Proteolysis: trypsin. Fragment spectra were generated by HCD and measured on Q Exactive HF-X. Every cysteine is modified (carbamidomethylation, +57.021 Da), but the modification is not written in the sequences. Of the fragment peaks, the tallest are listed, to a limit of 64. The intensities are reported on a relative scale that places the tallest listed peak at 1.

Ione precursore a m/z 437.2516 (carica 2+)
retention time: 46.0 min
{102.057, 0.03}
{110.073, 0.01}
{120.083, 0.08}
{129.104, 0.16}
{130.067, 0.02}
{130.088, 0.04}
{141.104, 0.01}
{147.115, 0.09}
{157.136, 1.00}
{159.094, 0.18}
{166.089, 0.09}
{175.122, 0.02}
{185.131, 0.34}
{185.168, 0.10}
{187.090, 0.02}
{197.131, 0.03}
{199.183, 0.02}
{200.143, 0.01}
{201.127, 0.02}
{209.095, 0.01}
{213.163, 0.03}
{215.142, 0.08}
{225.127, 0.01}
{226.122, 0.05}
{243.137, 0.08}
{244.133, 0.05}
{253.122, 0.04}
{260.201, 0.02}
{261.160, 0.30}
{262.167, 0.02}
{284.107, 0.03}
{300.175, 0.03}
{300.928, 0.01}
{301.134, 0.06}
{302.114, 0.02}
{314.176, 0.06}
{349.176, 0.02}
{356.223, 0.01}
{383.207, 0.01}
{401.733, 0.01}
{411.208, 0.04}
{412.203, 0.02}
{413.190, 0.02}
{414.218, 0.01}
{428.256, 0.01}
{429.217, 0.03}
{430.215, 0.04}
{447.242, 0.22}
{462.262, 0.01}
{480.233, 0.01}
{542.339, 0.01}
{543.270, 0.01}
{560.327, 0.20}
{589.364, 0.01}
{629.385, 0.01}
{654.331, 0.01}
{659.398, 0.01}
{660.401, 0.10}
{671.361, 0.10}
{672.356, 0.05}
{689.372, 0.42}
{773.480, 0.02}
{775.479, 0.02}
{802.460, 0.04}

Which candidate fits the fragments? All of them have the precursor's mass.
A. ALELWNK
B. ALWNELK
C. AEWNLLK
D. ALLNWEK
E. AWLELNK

Answer: A
A count of matched b and y ions gives 9 for A, 6 for B, 4 for C, 5 for D and 4 for E.

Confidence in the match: 0.99
Peak annotations: 102.06 -> imm E, 129.10 -> y(1)-H2O, 130.09 -> y(1)-NH3, 147.12 -> y(1), 157.14 -> a(2), 159.09 -> imm W, 185.13 -> b(2), 215.14 -> LE-CO internal, 225.13 -> LE-H2O internal, 243.14 -> LE internal, 244.13 -> y(2)-NH3, 261.16 -> y(2), 300.18 -> LW internal, 301.13 -> WN internal, 314.18 -> b(3), 356.22 -> LEL internal, 401.73 -> y(6)^2, 411.21 -> ELW-H2O internal, 414.22 -> LWN internal, 429.22 -> ELW internal, 430.22 -> y(3)-NH3, 447.24 -> y(3), 560.33 -> y(4), 671.36 -> y(5)-H2O, 689.37 -> y(5), 802.46 -> y(6)